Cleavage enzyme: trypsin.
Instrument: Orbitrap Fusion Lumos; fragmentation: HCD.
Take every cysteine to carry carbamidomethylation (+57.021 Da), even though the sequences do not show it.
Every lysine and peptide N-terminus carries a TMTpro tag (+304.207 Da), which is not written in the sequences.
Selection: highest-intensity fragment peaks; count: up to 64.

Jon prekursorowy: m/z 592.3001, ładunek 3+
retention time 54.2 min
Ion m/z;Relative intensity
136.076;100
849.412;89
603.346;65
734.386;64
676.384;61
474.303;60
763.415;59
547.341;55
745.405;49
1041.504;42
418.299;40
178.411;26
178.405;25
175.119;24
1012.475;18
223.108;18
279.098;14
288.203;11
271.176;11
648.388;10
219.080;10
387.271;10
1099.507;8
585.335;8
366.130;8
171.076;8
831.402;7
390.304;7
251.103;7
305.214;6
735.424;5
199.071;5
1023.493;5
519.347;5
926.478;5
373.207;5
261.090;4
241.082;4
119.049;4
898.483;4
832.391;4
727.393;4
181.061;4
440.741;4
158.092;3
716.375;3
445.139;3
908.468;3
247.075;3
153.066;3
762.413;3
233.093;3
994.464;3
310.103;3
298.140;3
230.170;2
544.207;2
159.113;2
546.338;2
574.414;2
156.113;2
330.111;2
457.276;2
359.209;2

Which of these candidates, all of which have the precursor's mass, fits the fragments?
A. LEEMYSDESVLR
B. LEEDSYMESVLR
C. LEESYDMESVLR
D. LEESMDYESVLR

Final answer: C, LEESYDMESVLR.

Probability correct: 0.99
Interpreted peaks: 136.076 immonium Y, 158.092 y1-NH3, 175.119 y1, 219.080 int. DM-CO, 223.108 int. SY-CO, 233.093 int. ME-CO, 247.075 int. DM, 251.103 int. SY, 261.090 int. ME, 271.176 y2-NH3, 279.098 int. YD, 288.203 y2, 305.214 intact tag, 366.130 int. SYD, 387.271 y3, 390.304 a1, 418.299 b1, 457.276 y4-NH3, 474.303 y4, 519.347 a2, 547.341 b2, 585.335 y5-H2O, 603.346 y5, 648.388 a3, 676.384 b3, 716.375 y6-H2O, 734.386 y6, 735.424 a4, 745.405 b4-H2O, 763.415 b4, 831.402 y7-H2O, 832.391 y7-NH3, 849.412 y7, 898.483 a5, 908.468 b5-H2O, 926.478 b5, 994.464 y8-H2O, 1012.475 y8, 1023.493 b6-H2O, 1041.504 b6, 1099.507 y9